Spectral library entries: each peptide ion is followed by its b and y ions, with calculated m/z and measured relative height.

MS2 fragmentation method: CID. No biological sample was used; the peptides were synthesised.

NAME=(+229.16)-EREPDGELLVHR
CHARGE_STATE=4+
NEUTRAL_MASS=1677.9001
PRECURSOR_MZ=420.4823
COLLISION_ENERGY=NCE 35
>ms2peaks
578.296: 1.00 b8^2
634.838: 0.44 b9^2
411.246: 0.32 y3
521.754: 0.25 b7^2
312.178: 0.22 y2
412.243: 0.12 y7^2
524.330: 0.08 y4
428.722: 0.06 b5^2
206.127: 0.05 y3^2
319.211: 0.05 y5^2
175.119: 0.04 y1
313.507: 0.04 y8^3
457.232: 0.04 b6^2
156.593: 0.03 y2^2
262.669: 0.03 y4^2
322.682: 0.03 b3^2
502.270: 0.03 b11^3
518.283: 0.03 y9^2
684.372: 0.03 b10^2

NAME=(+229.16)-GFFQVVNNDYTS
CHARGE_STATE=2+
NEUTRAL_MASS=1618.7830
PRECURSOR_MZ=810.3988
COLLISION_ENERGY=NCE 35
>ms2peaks
709.387: 1.00 b4
907.524: 0.41 b6
713.274: 0.22 y6
911.411: 0.22 y8
581.328: 0.15 b3
1135.610: 0.15 b8
485.188: 0.12 y4
1021.567: 0.12 b7
1250.637: 0.12 b9
1413.700: 0.12 b10
1039.469: 0.07 y9
599.231: 0.05 y5
370.161: 0.02 y3
434.260: 0.02 b2
1186.537: 0.02 y10

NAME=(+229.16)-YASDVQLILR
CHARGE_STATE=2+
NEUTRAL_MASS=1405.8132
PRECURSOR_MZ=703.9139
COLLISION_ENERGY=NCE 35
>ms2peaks
741.498: 1.00 y6
666.330: 0.97 b4
1014.594: 0.38 y9
893.457: 0.33 b6
1006.541: 0.28 b7
1119.625: 0.21 b8
943.557: 0.20 y8
393.234: 0.15 b1
1232.709: 0.14 b9
464.271: 0.11 b2
765.398: 0.11 b5
856.525: 0.07 y7
551.303: 0.05 b3
514.371: 0.04 y4
642.430: 0.03 y5
288.203: 0.02 y2
401.287: 0.02 y3

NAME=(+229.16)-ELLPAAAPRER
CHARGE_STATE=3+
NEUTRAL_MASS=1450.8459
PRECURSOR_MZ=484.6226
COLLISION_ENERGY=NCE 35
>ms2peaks
639.374: 1.00 b10^2
585.381: 0.80 b3
434.243: 0.35 y8^2
753.471: 0.32 b5
557.315: 0.29 y4
472.297: 0.26 b2
547.327: 0.23 y10^2
175.119: 0.19 y1
574.853: 0.16 b9^2
682.434: 0.16 b4
279.161: 0.13 y4^2
359.213: 0.12 b1
314.680: 0.11 y5^2
824.508: 0.11 b6
350.198: 0.09 y6^2
230.635: 0.06 y3^2
628.353: 0.05 y5
699.390: 0.05 y6
867.480: 0.05 y8
895.545: 0.05 b7
304.162: 0.04 y2
490.785: 0.04 y9^2
770.427: 0.03 y7
385.717: 0.01 y7^2

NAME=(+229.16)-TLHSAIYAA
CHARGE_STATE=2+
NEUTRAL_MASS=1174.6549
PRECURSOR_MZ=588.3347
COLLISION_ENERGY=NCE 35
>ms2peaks
543.811: 1.00 b8^2
508.277: 0.93 y5
426.761: 0.58 b6^2
370.219: 0.19 b5^2
852.514: 0.18 b6
739.430: 0.05 b5
324.155: 0.04 y3
581.361: 0.03 b3
334.700: 0.02 b4^2
437.239: 0.01 y4
668.393: 0.01 b4

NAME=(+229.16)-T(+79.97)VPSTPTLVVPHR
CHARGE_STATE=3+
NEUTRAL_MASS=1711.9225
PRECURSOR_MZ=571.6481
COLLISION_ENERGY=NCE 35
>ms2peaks
459.780: 1.00 y8^2
409.231: 0.93 y3
607.367: 0.74 y5
508.299: 0.65 y4
553.819: 0.43 y10^2
795.385: 0.31 b5
510.253: 0.25 b2
720.452: 0.19 y6
918.552: 0.11 y8
411.184: 0.10 b1
821.499: 0.09 y7
694.337: 0.06 b4
769.913: 0.06 b12^2
993.486: 0.06 b7
312.178: 0.05 y2
360.729: 0.05 y6^2
602.346: 0.05 y11^2
651.880: 0.05 y12^2
175.119: 0.03 y1
1106.570: 0.03 b8
254.653: 0.02 y4^2

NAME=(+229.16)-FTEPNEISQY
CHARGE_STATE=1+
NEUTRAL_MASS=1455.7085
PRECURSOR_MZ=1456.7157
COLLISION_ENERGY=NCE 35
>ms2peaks
947.467: 1.00 b6
1060.551: 0.94 b7
607.329: 0.63 b3
1275.642: 0.61 b9
1147.583: 0.32 b8
850.394: 0.20 y7
818.425: 0.17 b5
478.286: 0.08 b2
1080.484: 0.03 y9
704.382: 0.02 b4
979.437: 0.02 y8

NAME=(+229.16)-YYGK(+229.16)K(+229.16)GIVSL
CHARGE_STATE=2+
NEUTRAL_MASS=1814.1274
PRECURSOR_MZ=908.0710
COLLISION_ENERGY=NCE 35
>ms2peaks
799.008: 1.00 b8^2
749.473: 0.97 b7^2
692.931: 0.51 b6^2
842.524: 0.41 b9^2
664.421: 0.27 b5^2
711.958: 0.20 y9^2
1422.908: 0.16 y9
1259.845: 0.15 y8
393.234: 0.10 b1
845.566: 0.09 y6
556.297: 0.08 b2
970.576: 0.07 b4
630.426: 0.05 y8^2
601.915: 0.02 y7^2
613.318: 0.02 b3
1202.824: 0.02 y7
1327.834: 0.01 b5

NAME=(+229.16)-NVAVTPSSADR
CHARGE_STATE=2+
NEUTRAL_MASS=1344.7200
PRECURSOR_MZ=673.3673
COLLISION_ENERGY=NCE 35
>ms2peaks
903.453: 1.00 y9
613.387: 0.89 b4
714.435: 0.82 b5
514.319: 0.79 b3
344.213: 0.73 b1
1171.616: 0.70 b10
443.282: 0.67 b2
733.348: 0.50 y7
632.300: 0.46 y6
832.416: 0.46 y8
1002.521: 0.41 y10
316.654: 0.13 y6^2
898.520: 0.08 b7
985.552: 0.07 b8
1056.589: 0.06 b9
416.712: 0.05 y8^2
448.215: 0.04 y4
361.183: 0.03 y3
535.247: 0.03 y5
290.146: 0.01 y2

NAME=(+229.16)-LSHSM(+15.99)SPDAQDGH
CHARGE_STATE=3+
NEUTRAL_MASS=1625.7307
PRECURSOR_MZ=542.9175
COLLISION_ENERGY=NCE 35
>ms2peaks
707.827: 1.00 b11^2
530.704: 0.87 y10^2
527.221: 0.77 y5
736.338: 0.75 b12^2
739.301: 0.49 y7
444.726: 0.45 b6^2
567.345: 0.45 b3
328.125: 0.36 y3
550.766: 0.36 b8^2
401.210: 0.34 b5^2
826.333: 0.30 y8
213.098: 0.25 y2
650.314: 0.23 b10^2
586.284: 0.21 b9^2
430.286: 0.19 b2
370.154: 0.15 y7^2
642.248: 0.13 y6
284.176: 0.11 b3^2
413.670: 0.09 y8^2
654.377: 0.09 b4
888.445: 0.08 b6
156.077: 0.06 y1
343.254: 0.06 b1
493.252: 0.06 b7^2
973.368: 0.06 y9
456.184: 0.04 y4
801.413: 0.04 b5
487.188: 0.02 y9^2
599.233: 0.02 y11^2
642.749: 0.02 y12^2
1060.400: 0.02 y10

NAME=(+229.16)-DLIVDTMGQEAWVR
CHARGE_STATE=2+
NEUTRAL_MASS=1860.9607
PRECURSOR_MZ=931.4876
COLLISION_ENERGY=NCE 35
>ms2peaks
1077.515: 1.00 y9
785.461: 0.78 b5
1291.610: 0.42 y11
571.365: 0.40 b3
1192.542: 0.35 y10
458.281: 0.34 b2
345.197: 0.29 b1
670.434: 0.20 b4
1404.694: 0.18 y12
845.426: 0.16 y7
531.304: 0.15 y4
1517.778: 0.14 y13
1331.671: 0.12 b10
886.508: 0.11 b6
976.467: 0.11 y8
1017.549: 0.08 b7
1402.708: 0.08 b11
1202.629: 0.06 b9
1074.570: 0.05 b8
660.346: 0.04 y5
788.405: 0.04 y6
1687.856: 0.04 b13
460.267: 0.03 y3
1588.788: 0.03 b12

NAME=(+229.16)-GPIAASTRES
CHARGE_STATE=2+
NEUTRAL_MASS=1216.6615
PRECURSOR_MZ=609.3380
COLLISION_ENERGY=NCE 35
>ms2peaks
492.241: 1.00 y4
556.817: 0.89 b9^2
568.366: 0.64 b4
639.403: 0.55 b5
931.484: 0.46 y9
726.435: 0.33 b6
497.328: 0.32 b3
721.348: 0.27 y7
287.192: 0.26 b1
650.310: 0.19 y6
827.482: 0.19 b7
579.273: 0.18 y5
834.432: 0.05 y8
391.194: 0.04 y3
384.244: 0.02 b2
466.246: 0.02 y9^2

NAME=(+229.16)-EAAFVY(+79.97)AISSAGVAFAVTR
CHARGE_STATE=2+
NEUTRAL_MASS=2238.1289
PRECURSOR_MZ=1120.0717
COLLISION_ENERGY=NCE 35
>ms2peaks
1065.569: 1.00 y11
648.355: 0.69 b4
1174.575: 0.67 b8
501.287: 0.65 b3
747.424: 0.60 b5
820.468: 0.54 y8
1492.720: 0.48 y14
978.537: 0.47 y10
1061.491: 0.46 b7
664.378: 0.44 y6
1738.856: 0.44 y16
1249.690: 0.42 y13
891.505: 0.41 y9
430.250: 0.40 b2
1591.788: 0.38 y15
990.453: 0.37 b6
1178.653: 0.35 y12
1575.766: 0.27 b13
359.213: 0.21 b1
1809.894: 0.21 y17
593.341: 0.19 y5
1880.931: 0.17 y18
446.272: 0.13 y4
1476.697: 0.13 b12
1646.803: 0.13 b14
763.446: 0.11 y7
1793.871: 0.11 b15
1261.607: 0.10 b9
1963.977: 0.06 b17
375.235: 0.05 y3
1419.676: 0.05 b11
1864.908: 0.05 b16
746.863: 0.04 y14^2
940.969: 0.03 y18^2
1348.639: 0.03 b10
489.772: 0.02 y10^2
869.932: 0.02 y16^2
905.450: 0.01 y17^2